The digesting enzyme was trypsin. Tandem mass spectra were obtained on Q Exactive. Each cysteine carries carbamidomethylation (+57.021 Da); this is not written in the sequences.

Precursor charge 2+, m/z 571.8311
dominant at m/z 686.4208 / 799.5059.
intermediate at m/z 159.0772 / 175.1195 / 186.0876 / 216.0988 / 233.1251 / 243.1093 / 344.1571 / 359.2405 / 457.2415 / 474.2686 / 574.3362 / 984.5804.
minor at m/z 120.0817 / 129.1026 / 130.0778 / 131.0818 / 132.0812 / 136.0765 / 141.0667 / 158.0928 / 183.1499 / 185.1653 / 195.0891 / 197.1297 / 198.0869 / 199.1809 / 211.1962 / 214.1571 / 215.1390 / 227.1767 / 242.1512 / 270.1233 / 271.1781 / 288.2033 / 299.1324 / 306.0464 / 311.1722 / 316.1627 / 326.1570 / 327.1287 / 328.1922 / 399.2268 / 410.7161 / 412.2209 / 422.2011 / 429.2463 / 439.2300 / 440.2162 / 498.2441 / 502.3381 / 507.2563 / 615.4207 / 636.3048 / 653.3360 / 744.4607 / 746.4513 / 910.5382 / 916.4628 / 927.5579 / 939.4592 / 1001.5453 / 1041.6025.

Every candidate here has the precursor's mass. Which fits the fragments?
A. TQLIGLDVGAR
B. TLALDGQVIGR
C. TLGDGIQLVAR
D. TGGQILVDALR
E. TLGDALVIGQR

Choice D (TGGQILVDALR).

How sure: 99%
Fragment assignments: {"175.1195": "y1", "288.2033": "y2", "359.2405": "y3", "474.2686": "y4", "686.4208": "y6", "799.5059": "y7", "927.5579": "y8", "984.5804": "y9", "1041.6025": "y10", "159.0772": "b2", "216.0988": "b3", "344.1571": "b4", "457.2415": "b5", "158.0928": "y1-NH3", "271.1781": "y2-NH3", "910.5382": "y8-NH3", "141.0667": "b2-H2O", "198.0869": "b3-H2O", "327.1287": "b4-NH3", "439.2300": "b5-H2O", "440.2162": "b5-NH3", "131.0818": "a2", "316.1627": "a4", "429.2463": "a5", "186.0876": "internal-GQ", "199.1809": "internal-IL-CO", "214.1571": "internal-QI-CO", "227.1767": "internal-IL", "242.1512": "internal-QI", "243.1093": "internal-GGQ", "399.2268": "internal-LVDA"}